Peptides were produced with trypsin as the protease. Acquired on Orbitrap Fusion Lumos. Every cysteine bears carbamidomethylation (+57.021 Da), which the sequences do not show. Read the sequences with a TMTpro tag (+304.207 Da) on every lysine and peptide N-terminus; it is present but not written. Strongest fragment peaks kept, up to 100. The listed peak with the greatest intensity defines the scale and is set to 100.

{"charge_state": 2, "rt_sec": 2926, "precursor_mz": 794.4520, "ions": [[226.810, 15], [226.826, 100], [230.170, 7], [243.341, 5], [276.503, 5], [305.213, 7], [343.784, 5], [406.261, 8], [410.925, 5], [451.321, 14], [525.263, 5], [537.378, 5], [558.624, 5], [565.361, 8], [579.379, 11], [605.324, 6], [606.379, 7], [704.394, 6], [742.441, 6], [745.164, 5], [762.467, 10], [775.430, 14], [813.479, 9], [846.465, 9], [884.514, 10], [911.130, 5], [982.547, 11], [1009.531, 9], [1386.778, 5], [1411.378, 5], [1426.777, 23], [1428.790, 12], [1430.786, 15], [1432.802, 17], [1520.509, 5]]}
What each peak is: 305.213 cleaved tag, 451.321 y1, 579.379 y3, 605.324 b3, 704.394 b4, 742.441 y4, 775.430 b5, 813.479 y5, 846.465 b6, 884.514 y6, 1009.531 b7
Assignment: S(fo)QGVAAYGAK
Probability correct: 85%
Alternative assignments: another sequence or form (15%)
Modifications: formylation on S1
Molecular formula: C58[13C]14H116N14[15N]4O21
Monoisotopic mass: 1586.8914 Da
Backbone bonds with an ion: 6 of 9
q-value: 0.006
Precursor neutral mass: 1586.889 Da
Residues whose order the peaks leave open: S1-G3, G8-A9